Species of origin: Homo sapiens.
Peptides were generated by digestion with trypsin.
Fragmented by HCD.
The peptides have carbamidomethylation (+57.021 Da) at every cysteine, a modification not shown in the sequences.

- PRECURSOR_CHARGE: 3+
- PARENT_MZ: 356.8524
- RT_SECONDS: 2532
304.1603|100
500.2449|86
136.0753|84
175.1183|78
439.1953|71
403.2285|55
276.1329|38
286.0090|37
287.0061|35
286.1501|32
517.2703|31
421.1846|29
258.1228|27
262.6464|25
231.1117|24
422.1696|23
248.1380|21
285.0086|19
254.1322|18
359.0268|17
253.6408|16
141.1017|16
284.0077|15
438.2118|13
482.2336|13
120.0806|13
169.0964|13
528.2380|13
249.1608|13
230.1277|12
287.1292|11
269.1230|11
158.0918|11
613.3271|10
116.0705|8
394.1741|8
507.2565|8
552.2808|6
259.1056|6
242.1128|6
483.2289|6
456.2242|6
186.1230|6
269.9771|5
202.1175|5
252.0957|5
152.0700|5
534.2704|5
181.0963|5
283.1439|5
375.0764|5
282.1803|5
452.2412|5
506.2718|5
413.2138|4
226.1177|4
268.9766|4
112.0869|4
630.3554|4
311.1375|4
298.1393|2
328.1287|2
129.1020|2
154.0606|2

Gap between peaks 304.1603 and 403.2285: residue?
Gap 99.0682: valine (V), residue mass 99.0684.

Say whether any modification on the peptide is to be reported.
No, nothing to report.

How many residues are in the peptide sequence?
8 amino acid residues.

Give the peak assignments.
175.1183: y1, 304.1603: y2, 403.2285: y3, 202.1175: y3(2+), 517.2703: y4, 630.3554: y5, 276.1329: b2, 439.1953: b3, 552.2808: b4, 158.0918: y1-17, 286.1501: y2-18, 500.2449: y4-17, 613.3271: y5-17, 258.1228: b2-18, 259.1056: b2-17, 421.1846: b3-18, 422.1696: b3-17, 534.2704: b4-18, 248.1380: a2, 283.1439: int(FY-28), 311.1375: int(FY), 112.0869: Imm-R-17, 120.0806: Imm-F, 136.0753: Imm-Y

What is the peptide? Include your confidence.
QFYINVER, probability 99%